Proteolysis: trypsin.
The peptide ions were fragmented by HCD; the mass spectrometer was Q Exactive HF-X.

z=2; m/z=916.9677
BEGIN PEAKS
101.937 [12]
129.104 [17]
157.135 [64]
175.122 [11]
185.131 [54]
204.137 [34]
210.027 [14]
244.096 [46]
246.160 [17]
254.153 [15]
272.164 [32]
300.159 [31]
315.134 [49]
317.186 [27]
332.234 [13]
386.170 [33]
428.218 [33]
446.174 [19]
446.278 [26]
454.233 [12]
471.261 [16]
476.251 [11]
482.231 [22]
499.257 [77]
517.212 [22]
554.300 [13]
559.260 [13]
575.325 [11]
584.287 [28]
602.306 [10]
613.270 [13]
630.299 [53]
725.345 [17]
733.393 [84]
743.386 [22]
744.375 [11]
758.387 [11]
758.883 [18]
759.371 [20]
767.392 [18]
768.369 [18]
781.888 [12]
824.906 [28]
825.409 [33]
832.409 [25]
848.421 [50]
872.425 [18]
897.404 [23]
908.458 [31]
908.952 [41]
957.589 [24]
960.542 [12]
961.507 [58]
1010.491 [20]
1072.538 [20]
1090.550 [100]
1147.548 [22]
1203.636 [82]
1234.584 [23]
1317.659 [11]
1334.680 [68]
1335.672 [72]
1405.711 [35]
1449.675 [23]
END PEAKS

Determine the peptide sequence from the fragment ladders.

The 2+ precursor at m/z 916.9677 corresponds to a neutral mass of 1831.921 Da.

y series from the C-terminal end, starting value H2O + H+ (19.018):
y2 204.137: +185.119 = a mass that would fit G + K
y3 332.234: +128.097 = K
y4 446.278: +114.044 = N
y5 575.325: +129.047 = E
y7 733.393: +158.068 = a mass that would fit A + S, or G + T
y8 848.421: +115.028 = D
y9 961.507: +113.086 = L/I
y10 1090.550: +129.043 = E
y11 1203.636: +113.086 = L/I
y12 1334.680: +131.044 = M
y13 1405.711: +71.031 = A
Gap between the last y ion and the whole peptide (MH+): 427.22 = an unresolved gap

In the b series, reading runs from the N-terminus and begins at a proton (1.007):
b2 185.131: +184.124 = a mass that would fit A + L/I
b3 300.159: +115.028 = D
b4 428.218: +128.059 = Q
b5 499.257: +71.039 = A
b6 630.299: +131.042 = M
b7 743.386: +113.087 = L/I
b8 872.425: +129.039 = E

These singly charged ions give only part of the sequence: {184.124}DQAMLELD{158.068}ENK{185.119}. Mass does not tell L from I, so L stands for either.

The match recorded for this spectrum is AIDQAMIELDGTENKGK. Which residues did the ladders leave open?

The gap of 184.124 is AI, calculated 184.121.
The gap of 158.068 is GT, calculated 158.069.
The gap of 185.119 is GK, calculated 185.116.
Total: 1831.899 Da calculated, 1831.921 Da from the precursor.

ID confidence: high, 99%
Peak annotations:
| m/z | ion |
|---|---|
| 129.104 | y1-18 |
| 157.135 | a2 |
| 185.131 | b2 |
| 204.137 | y2 |
| 244.096 | DQ internal |
| 272.164 | a3 |
| 300.159 | b3 |
| 315.134 | DQA internal |
| 332.234 | y3 |
| 428.218 | b4 |
| 446.174 | DQAM internal |
| 446.278 | y4 |
| 471.261 | a5 |
| 482.231 | b5-17 |
| 499.257 | b5 |
| 575.325 | y5 |
| 602.306 | a6 |
| 613.270 | b6-17 |
| 630.299 | b6 |
| 733.393 | y7 |
| 743.386 | b7 |
| 758.387 | y14-18^2 |
| 758.883 | y14-17^2 |
| 767.392 | y14^2 |
| 824.906 | y15^2 |
| 825.409 | y15^2+i |
| 848.421 | y8 |
| 872.425 | b8 |
| 908.458 | p-17^2 |
| 908.952 | p-17^2+i |
| 961.507 | y9 |
| 1072.538 | y10-18 |
| 1090.550 | y10 |
| 1203.636 | y11 |
| 1317.659 | y12-17 |
| 1334.680 | y12 |
| 1335.672 | y12+i |
| 1405.711 | y13 |
Likely co-fragmented peptide: GITINTSHIEYETEAR/2 at m/z 917.46, with y1 175.122, y2 246.160, y4 476.251, y7 897.404, y8 1010.491, y9 1147.548, y10 1234.584, y12 1449.675